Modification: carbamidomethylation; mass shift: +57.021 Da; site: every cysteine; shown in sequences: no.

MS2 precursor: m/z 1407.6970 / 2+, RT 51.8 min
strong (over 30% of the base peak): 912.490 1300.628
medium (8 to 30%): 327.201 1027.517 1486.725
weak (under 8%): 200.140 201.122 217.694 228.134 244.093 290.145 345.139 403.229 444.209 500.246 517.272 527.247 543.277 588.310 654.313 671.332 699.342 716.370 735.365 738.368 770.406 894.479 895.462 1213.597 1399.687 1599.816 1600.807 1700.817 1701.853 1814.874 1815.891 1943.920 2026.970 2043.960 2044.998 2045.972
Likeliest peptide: NLVTDQVTENTLSVSWDPVQANIDR - 0.99
PTMs: none
Formula: C120H192N34O44
Share of listed intensity explained: 91%
Bond coverage: 18 of 24
Protein: Tenascin-N (Tnn, Q80Z71)
Location: 624-648
Precursor neutral mass: 2813.379 Da
Peak annotations: 200.14 (a2), 201.12 (int(VT)), 228.13 (b2), 244.09 (int(DQ)), 290.15 (y2), 327.20 (b3), 345.14 (int(TDQ)), 403.23 (y3), 444.21 (int(VTDQ)), 500.25 (y4-NH3), 517.27 (y4), 543.28 (b5), 588.31 (y5), 654.31 (b6-NH3), 671.33 (b6), 699.34 (y6-NH3), 716.37 (y6), 770.41 (b7), 894.48 (y8-H2O), 895.46 (y8-NH3), 912.49 (y8), 1027.52 (y9), 1213.60 (y10), 1300.63 (y11), 1399.69 (y12), 1486.73 (y13), 1599.82 (y14), 1600.81 (y14 iso1), 1943.92 (y17), 2026.97 (y18-H2O), 2045.00 (y18)

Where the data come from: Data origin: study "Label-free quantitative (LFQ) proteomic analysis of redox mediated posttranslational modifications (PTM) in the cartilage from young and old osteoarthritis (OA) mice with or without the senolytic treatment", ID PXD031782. Organism(s): Mus musculus. The sample: strain: C57BL/6; material: knee joint cartilage; health: osteoarthritis (anterior cruciate ligament transection). The peptides come from proteins digested with trypsin. Data were collected on Q Exactive HF.